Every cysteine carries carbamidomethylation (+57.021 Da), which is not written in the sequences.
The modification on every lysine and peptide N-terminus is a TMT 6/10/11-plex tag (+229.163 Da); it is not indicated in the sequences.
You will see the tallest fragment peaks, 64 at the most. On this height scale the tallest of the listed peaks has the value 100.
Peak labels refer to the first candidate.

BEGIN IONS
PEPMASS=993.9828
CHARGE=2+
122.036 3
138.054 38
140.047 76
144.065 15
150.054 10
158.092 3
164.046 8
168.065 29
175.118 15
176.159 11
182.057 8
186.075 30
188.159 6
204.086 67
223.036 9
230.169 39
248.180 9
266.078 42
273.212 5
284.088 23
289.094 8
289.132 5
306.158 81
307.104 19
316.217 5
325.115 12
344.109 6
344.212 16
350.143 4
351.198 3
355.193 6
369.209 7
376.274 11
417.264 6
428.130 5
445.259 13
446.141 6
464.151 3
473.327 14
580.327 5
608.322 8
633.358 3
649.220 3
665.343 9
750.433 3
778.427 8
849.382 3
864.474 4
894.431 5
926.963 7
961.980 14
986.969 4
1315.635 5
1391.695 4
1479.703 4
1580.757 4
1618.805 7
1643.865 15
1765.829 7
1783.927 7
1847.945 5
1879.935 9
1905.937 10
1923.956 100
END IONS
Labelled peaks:
175.12: y1 +R
306.16: y2 +M
849.38: y8
344.21: b1 +N
445.26: b2 +T
608.32: b3 +Y
665.34: b4 +G
778.43: b5 +L
158.09: y1-NH3
289.13: y2-NH3
1315.64: y13-CH4SO
316.22: a1
417.26: a2
580.33: a3
750.43: a5
961.98: p-CH4SO++
230.17: intact tag
Possible peptides:
  NTYGLNM[Oxidation]VNGTVGDMR - 0.99
Modifications: oxidation on M7 | Elemental formula: C79[13C]4H136N23[15N]O28S2 | Mass error: +0.4 ppm | Intensity explained: 26% | Backbone bonds with an ion: 8 of 15 | Measured neutral mass: 1985.951 Da | Order not shown by the fragments: N6-V8, N9-D14

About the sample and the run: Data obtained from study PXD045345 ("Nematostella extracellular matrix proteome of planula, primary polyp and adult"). The sample was taken from Nematostella vectensis. Conditions of this sample: material: decellularized mesoglea (extracellular matrix). The peptides come from proteins digested with trypsin. Which instrument? Q Exactive.